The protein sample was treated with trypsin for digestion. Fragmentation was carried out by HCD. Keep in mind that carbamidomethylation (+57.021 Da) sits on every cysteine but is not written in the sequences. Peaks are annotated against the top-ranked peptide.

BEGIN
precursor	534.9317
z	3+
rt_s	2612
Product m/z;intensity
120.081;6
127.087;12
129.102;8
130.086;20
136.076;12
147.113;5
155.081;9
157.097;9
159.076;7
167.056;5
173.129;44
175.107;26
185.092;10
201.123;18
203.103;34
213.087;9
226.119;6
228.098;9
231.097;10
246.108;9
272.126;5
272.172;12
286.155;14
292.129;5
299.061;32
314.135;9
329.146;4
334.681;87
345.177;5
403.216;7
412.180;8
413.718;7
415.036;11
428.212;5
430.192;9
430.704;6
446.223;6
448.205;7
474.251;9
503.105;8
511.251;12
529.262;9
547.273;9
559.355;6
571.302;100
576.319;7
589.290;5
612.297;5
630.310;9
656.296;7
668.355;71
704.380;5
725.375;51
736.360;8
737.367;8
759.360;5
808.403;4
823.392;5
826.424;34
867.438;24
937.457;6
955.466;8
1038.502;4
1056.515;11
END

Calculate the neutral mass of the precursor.
Taking the proton mass 1.00728 off the m/z and then multiplying by 3 gives 1601.773 Da.

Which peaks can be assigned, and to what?
y2 at 272.172, y3 at 403.216, y4 at 474.251, y5 at 571.302, y5++ at 286.155, y6 at 668.355, y6++ at 334.681, y7 at 725.375, y8 at 826.424, y8++ at 413.718, y9 at 955.466, y10 at 1056.515, b2 at 203.103, b5 at 448.205, b6 at 547.273, y9-H2O at 937.457, y10-H2O at 1038.502, b2-H2O at 185.092, b3-H2O at 272.126, b5-H2O at 430.192, b7-H2O at 630.310, b8-H2O at 759.360, a2 at 175.107, int. GP-CO at 127.087, int. GP at 155.081, int. SA at 159.076, int. VT-CO at 173.129, int. VT at 201.123, int. TE-H2O at 213.087, int. SSA-H2O at 228.098, int. TE at 231.097, int. SSA at 246.108, int. SSAV at 345.177

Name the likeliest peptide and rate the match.
TTSSAVTETGPPAMPR
Match confidence: almost certain

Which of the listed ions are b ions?
b2, b5 and b6.